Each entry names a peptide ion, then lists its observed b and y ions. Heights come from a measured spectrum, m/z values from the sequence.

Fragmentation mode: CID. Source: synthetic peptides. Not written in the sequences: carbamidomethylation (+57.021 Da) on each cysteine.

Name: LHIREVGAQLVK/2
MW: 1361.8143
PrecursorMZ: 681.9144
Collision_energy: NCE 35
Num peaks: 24
246.181 4 y2
251.150 4 b2
359.265 3 y3
364.234 2 b3
438.756 4 b8++
487.324 2 y4
502.785 48 b9++
520.335 3 b4
558.361 15 y5
559.327 100 b10++
608.862 19 b11++
615.382 6 y6
625.372 4 y11++
649.378 54 b5
714.451 2 y7
748.446 5 b6
805.468 3 b7
843.493 2 y8
876.505 7 b8
999.595 2 y9
1004.564 9 b9
1112.679 2 y10
1117.648 22 b10
1216.716 10 b11

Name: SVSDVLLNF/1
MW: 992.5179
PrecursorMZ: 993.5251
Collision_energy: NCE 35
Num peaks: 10
389.167 4 b4
393.213 4 y3
488.235 12 b5
506.297 24 y4
601.319 48 b6
605.366 4 y5
714.403 100 b7
720.393 4 y6
807.425 18 y7
828.446 84 b8

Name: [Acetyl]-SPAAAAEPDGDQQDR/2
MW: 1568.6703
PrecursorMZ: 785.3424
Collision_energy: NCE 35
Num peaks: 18
298.140 3 b3
369.177 8 b4
440.214 13 b5
511.251 41 b6
530.221 2 y9++
546.263 1 y4
636.776 2 y12++
640.294 25 b7
661.290 2 y5
672.295 2 y13++
718.311 2 y6
720.821 39 y14++
737.346 2 b8
833.338 1 y7
930.391 100 y8
1059.434 17 y9
1130.471 7 y10
1201.508 3 y11

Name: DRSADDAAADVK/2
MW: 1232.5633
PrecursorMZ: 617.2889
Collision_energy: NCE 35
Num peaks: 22
246.181 29 y2
272.135 2 b2
361.208 4 y3
401.670 6 b8++
430.204 2 b4
432.245 3 y4
437.188 4 b9++
494.702 2 b10++
503.282 3 y5
545.231 22 b5
559.775 75 y11++
574.320 25 y6
660.258 28 b6
689.346 16 y7
731.295 6 b7
802.333 7 b8
804.373 2 y8
873.370 14 b9
875.411 2 y9
962.443 4 y10
988.397 100 b10
1087.465 20 b11

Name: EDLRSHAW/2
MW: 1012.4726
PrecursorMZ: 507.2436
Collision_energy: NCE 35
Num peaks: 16
205.097 19 y1
245.077 2 b2
257.635 2 b4++
276.134 23 y2
369.680 23 b6++
385.209 100 y6++
405.199 57 b7++
413.193 2 y3
442.722 8 y7++
500.225 3 y4
514.262 1 b4
601.294 2 b5
656.326 3 y5
738.353 30 b6
769.410 3 y6
809.390 21 b7

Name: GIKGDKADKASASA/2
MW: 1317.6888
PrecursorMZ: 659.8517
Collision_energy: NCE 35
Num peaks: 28
299.208 1 b3
335.156 4 y4
356.229 4 b4
406.193 4 y5
424.727 3 y9++
457.259 5 b9++
471.256 25 b5
492.777 17 b10++
510.751 5 y11++
534.288 25 y6
536.293 33 b11++
571.812 80 b12++
574.799 68 y12++
599.351 13 b6
615.328 100 b13++
631.341 6 y13++
649.315 8 y7
670.388 6 b7
720.352 18 y8
785.415 32 b8
848.447 22 y9
913.510 15 b9
963.474 9 y10
984.547 16 b10
1020.496 53 y11
1071.579 7 b11
1142.616 2 b12
1148.591 3 y12